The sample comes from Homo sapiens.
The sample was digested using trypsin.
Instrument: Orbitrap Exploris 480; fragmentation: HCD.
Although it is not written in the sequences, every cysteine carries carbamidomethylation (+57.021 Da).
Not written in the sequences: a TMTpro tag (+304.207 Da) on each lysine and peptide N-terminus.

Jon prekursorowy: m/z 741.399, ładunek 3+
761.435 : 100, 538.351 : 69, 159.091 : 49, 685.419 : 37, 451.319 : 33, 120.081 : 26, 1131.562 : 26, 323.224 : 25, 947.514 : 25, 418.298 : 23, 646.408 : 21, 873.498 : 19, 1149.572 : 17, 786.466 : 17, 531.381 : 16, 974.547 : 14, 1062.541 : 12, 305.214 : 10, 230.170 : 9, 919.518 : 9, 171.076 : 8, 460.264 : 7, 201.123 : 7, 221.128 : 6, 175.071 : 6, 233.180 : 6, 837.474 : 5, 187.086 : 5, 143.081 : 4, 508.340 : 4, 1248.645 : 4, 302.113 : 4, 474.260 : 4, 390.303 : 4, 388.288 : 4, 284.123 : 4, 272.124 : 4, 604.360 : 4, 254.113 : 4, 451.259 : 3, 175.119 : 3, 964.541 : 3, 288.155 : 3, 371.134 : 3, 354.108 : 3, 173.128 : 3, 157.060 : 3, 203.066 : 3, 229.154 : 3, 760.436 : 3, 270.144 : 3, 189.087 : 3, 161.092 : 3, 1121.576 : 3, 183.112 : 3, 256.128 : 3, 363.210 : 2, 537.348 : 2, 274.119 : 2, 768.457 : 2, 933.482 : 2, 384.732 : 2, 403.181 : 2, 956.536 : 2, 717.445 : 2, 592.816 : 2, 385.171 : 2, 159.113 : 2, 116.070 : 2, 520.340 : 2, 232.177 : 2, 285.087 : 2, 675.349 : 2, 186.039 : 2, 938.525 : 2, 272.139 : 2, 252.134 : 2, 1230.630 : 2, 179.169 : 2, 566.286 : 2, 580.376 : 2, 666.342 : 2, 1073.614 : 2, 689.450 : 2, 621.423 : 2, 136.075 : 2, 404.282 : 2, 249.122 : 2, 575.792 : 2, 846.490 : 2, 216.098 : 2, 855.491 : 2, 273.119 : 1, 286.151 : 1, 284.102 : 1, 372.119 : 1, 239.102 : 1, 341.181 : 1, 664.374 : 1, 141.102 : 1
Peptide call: LLDN(deam)WDSVTSTFSK
Reliability: 0.99
PTMs: deamidation on N4; Monoisotopic mass: 2221.1764 Da; Order taken from the database: none
Peak assignments: Imm-F = 120.08, Imm-W = 159.09, int TS-CO = 161.09, int TS-H2O = 171.08, int VT-CO = 173.13, int DS-CO = 175.07, int VT-H2O = 183.11, int TS = 189.09, int VT = 201.12, int DS = 203.07, int TF-CO = 221.13, int TF = 249.12, int SVT-H2O = 270.14, int N(deam)W-CO = 274.12, int SVT = 288.16, int N(deam)W = 302.11, intact tag = 305.21, y4-H2O(2+) = 384.73, a1 = 390.30, int DSVT = 403.18, b1 = 418.30, y1 = 451.32, y2-H2O = 520.34, b2 = 531.38, y2 = 538.35, b3 = 646.41, y3 = 685.42, b4 = 761.44, y4-H2O = 768.46, y4 = 786.47, y5-H2O = 855.49, y5 = 873.50, a5 = 919.52, b5 = 947.51, y6-H2O = 956.54, y6 = 974.55, b6 = 1062.54, y7 = 1073.61, a7 = 1121.58, b7-H2O = 1131.56, b7 = 1149.57, b8-H2O = 1230.63, b8 = 1248.65